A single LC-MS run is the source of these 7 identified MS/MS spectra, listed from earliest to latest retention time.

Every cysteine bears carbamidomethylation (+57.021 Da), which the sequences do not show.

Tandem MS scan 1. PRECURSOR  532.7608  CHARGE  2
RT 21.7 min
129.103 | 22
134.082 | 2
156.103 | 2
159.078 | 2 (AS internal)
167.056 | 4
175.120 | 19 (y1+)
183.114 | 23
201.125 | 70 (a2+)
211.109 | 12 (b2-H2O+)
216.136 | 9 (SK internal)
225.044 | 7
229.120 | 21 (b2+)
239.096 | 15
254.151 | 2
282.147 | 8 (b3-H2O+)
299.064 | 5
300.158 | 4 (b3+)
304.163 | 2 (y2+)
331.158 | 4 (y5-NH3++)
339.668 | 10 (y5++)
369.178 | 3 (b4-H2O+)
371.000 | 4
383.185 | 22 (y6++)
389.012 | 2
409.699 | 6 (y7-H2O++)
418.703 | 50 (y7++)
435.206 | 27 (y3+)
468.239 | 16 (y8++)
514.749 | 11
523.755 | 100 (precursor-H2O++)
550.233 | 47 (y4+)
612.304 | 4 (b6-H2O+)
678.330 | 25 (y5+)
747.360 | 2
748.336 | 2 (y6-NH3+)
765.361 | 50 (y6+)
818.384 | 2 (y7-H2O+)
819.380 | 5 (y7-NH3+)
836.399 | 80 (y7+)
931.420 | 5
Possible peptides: {"EVASKDMER": "99%"}
Modifications: none | Share of listed intensity explained: 85% | Protein match: Nuclear valosin-containing protein-like (NVL, O15381) | Taxon: Homo sapiens | Stretches of unproven order: none

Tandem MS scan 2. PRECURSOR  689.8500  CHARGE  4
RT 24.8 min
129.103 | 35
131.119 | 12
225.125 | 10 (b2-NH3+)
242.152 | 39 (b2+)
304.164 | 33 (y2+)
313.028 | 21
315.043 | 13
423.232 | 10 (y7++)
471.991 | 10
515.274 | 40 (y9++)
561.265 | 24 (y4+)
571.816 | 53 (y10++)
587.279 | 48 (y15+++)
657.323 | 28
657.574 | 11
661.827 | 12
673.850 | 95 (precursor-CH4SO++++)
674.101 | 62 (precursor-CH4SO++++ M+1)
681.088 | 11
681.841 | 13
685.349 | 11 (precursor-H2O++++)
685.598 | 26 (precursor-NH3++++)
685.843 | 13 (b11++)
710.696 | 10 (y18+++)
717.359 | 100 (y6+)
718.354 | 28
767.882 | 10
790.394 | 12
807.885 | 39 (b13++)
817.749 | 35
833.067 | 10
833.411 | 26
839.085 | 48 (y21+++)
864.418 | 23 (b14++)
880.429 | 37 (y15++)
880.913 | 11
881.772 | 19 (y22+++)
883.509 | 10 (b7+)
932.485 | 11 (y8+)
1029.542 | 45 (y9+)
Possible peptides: {"LQEQQKKNPEM(+15.99)EDLPSKGVQEER": "99%"}
Modifications: oxidation on M11 | Share of listed intensity explained: 73% | Protein match: Nuclear valosin-containing protein-like (NVL, O15381) | Taxon: Homo sapiens | Stretches of unproven order: E3-Q5, P9-M11, E12-D13, G18-V19, Q20-E21, E22-R23

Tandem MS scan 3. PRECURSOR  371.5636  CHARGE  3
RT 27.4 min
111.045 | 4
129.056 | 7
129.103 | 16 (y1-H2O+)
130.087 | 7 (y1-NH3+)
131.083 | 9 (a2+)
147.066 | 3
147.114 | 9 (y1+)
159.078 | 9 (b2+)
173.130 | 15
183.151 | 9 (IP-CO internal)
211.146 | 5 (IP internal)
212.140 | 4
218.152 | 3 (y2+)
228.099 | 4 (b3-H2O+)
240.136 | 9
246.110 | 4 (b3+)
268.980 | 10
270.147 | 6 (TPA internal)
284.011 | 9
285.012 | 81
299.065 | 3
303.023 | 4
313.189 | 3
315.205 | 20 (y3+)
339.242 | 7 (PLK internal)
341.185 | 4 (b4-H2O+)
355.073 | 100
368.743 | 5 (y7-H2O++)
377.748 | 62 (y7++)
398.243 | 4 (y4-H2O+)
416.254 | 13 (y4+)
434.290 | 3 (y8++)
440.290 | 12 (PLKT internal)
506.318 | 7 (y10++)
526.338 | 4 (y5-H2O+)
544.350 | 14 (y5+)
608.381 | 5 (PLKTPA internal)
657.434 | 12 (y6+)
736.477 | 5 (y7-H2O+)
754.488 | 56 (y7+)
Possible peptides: {"TGSIPLKTPAK": "99%"}
Modifications: none | Share of listed intensity explained: 55% | Protein match: Nuclear valosin-containing protein-like (NVL, O15381) | Taxon: Homo sapiens | Stretches of unproven order: none

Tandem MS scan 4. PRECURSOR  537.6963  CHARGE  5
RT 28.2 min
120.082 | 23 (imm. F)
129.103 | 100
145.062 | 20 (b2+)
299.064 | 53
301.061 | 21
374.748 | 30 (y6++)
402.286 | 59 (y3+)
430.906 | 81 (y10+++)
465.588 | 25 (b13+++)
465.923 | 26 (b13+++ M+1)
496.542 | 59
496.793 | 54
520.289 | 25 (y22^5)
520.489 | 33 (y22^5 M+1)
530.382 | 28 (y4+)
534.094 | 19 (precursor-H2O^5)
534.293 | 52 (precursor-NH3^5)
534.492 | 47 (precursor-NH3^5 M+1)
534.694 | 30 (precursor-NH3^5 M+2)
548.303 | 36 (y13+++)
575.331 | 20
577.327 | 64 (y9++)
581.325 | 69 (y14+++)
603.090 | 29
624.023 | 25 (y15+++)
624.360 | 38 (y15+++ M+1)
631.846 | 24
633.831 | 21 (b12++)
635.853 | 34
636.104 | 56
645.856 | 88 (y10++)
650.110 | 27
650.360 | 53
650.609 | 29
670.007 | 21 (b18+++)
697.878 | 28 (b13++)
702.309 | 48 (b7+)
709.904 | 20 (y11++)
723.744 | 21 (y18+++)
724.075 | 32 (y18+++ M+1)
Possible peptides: {"SGNEKGELKVSHKHFEEAFKKVR": "99%"}
Modifications: none | Share of listed intensity explained: 64% | Protein match: Nuclear valosin-containing protein-like (NVL, O15381) | Taxon: Homo sapiens | Stretches of unproven order: N3-K5, G6-E7, S11-H12, F15-E17, K21-R23

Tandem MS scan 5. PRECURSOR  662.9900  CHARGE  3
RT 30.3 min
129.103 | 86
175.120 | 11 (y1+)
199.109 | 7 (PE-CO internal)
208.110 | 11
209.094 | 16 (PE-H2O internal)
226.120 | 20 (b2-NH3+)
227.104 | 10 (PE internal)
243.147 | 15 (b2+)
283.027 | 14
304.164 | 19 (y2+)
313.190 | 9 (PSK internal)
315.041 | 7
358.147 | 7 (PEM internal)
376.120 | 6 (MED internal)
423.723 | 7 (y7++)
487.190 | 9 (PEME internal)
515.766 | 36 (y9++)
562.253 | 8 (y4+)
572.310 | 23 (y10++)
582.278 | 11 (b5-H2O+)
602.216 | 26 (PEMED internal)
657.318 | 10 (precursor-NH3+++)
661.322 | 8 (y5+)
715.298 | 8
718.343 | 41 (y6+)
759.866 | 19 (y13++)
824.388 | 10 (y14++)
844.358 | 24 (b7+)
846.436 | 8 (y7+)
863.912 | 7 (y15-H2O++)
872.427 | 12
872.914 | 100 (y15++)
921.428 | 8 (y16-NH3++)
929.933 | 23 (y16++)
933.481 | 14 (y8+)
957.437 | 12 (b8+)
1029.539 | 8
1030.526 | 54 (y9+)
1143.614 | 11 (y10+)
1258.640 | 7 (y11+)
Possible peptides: {"KNPEMEDLPSKGVQ(+0.98)EER": "99%"}
Modifications: deamidation on Q14 | Share of listed intensity explained: 80% | Protein match: Nuclear valosin-containing protein-like (NVL, O15381) | Taxon: Homo sapiens | Stretches of unproven order: M5-E6, Q14-E15

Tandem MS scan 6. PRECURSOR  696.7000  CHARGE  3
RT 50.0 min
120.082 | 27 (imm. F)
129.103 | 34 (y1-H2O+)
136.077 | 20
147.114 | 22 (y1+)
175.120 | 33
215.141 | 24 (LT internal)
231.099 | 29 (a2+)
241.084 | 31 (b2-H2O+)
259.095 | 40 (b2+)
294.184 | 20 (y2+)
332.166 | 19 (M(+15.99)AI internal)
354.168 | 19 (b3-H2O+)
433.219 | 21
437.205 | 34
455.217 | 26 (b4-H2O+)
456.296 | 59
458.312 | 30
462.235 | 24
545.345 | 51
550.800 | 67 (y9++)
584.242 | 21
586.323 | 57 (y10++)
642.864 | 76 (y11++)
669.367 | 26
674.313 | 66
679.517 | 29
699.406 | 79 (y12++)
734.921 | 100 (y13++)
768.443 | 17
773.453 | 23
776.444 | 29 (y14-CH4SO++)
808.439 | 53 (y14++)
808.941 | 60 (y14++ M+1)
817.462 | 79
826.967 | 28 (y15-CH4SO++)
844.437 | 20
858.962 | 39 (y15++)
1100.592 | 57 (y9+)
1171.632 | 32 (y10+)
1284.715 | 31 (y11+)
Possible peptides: {"EELTM(+15.99)AILAPVRNPDQFK": "90%"}
Modifications: oxidation on M5 | Share of listed intensity explained: 64% | Protein match: Nuclear valosin-containing protein-like (NVL, O15381) | Taxon: Homo sapiens | Stretches of unproven order: P10-Q16

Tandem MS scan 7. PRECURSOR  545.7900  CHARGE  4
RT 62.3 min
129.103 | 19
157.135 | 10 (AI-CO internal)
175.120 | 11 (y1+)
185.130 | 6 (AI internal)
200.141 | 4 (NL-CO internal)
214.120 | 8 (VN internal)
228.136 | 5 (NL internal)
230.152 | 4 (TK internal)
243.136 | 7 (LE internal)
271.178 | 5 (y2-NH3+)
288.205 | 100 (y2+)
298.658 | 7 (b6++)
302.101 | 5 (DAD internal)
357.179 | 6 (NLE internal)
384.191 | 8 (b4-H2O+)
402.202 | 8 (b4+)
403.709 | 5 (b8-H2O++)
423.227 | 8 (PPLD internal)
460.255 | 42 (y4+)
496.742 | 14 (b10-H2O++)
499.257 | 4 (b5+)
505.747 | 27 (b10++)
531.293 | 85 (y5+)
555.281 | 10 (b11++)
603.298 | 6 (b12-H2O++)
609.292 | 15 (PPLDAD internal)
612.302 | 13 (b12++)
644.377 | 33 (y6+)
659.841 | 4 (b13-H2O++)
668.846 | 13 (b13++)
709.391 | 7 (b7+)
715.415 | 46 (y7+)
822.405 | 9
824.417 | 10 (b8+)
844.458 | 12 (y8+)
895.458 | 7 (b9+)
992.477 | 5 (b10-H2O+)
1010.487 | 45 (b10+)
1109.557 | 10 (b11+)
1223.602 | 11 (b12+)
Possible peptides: {"N(+0.98)GTKPPLDADVNLEAIAGDLR": "99%"}
Modifications: deamidation on N1 | Share of listed intensity explained: 96% | Protein match: Nuclear valosin-containing protein-like (NVL, O15381) | Taxon: Homo sapiens | Stretches of unproven order: N1-K4, G18-D19

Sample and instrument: Source species: Homo sapiens. Digested with trypsin. Fragmented by HCD.